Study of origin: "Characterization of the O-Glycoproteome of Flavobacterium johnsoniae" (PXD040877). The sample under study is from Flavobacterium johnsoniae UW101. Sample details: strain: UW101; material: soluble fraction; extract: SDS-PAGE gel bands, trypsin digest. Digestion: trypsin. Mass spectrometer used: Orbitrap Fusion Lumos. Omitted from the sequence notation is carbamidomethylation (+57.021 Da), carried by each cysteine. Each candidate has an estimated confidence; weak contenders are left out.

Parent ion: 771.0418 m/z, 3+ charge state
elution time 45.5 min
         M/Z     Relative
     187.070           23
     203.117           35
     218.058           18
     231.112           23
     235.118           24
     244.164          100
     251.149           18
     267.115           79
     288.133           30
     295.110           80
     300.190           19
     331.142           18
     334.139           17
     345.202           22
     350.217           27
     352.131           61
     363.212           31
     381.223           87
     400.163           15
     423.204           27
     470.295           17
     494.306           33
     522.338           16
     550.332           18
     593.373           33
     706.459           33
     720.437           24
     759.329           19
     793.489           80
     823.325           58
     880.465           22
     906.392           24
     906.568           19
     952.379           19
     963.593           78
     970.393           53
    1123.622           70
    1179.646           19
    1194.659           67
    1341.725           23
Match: M(ox)FGVGEADFFACGLSLVIHPK, probability 99%
PTMs: oxidation on M1; Monoisotopic mass: 2310.1177 Da; Precursor error: -6.1 ppm; Share of listed intensity explained: 85%; Organism: Flavobacterium johnsoniae; Stretches of unproven order: M1-F2, V4-D8, P20-K21
Assigned peaks: 187.070 is int GE, 218.058 is int CG, 231.112 is b2-CH4SO, 235.118 is int HP, 244.164 is y2, 251.149 is int IH, 267.115 is a2, 288.133 is b3-CH4SO, 295.110 is b2, 300.190 is int SLV, 331.142 is int CGL, 334.139 is int ADF, 350.217 is int VIH, 352.131 is b3, 363.212 is y3-H2O, 381.223 is y3, 494.306 is y4, 593.373 is y5, 706.459 is y6, 759.329 is b8-CH4SO, 793.489 is y7, 823.325 is b8, 906.392 is b9-CH4SO, 906.568 is y8, 952.379 is b9-H2O, 963.593 is y9, 970.393 is b9, 1123.622 is y10, 1194.659 is y11, 1341.725 is y12